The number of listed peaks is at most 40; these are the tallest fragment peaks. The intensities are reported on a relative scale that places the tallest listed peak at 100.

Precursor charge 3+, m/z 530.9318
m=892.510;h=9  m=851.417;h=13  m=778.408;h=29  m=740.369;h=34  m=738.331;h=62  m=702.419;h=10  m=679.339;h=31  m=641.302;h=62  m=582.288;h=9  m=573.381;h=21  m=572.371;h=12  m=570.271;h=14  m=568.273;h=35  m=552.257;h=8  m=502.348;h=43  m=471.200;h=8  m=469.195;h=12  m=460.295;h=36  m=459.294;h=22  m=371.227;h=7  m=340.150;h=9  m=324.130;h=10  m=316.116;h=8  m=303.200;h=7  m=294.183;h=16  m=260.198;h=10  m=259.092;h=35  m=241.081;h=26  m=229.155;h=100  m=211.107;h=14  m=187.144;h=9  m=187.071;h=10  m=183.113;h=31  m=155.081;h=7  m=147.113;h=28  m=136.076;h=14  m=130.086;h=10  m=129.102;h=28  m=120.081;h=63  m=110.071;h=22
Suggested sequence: GHEFVAVIGEEEFK - very strong, 99%
Mods: none; Chemical formula: C73H107N17O23; Calculated mass: 1589.7726 Da; Precursor error: +0.6 ppm; Intensity explained: 41%; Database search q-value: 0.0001; From protein: Histidine--tRNA ligase (hisS, P56455); Position in protein: 395-408; Taxon: Helicobacter pylori; Observed mass: 1589.774 Da
Marked peaks:
147.113  y1
294.183  y2
552.257  y4
738.331  y6
851.417  y7
324.130  b3
471.200  b4
570.271  b5
641.302  b6
740.369  b7
129.102  y1-H2O
130.086  y1-NH3
316.116  internal GEE
110.071  immonium H
120.081  immonium F

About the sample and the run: Conditions of this sample: organism: Helicobacter pylori. Digestion enzyme: trypsin.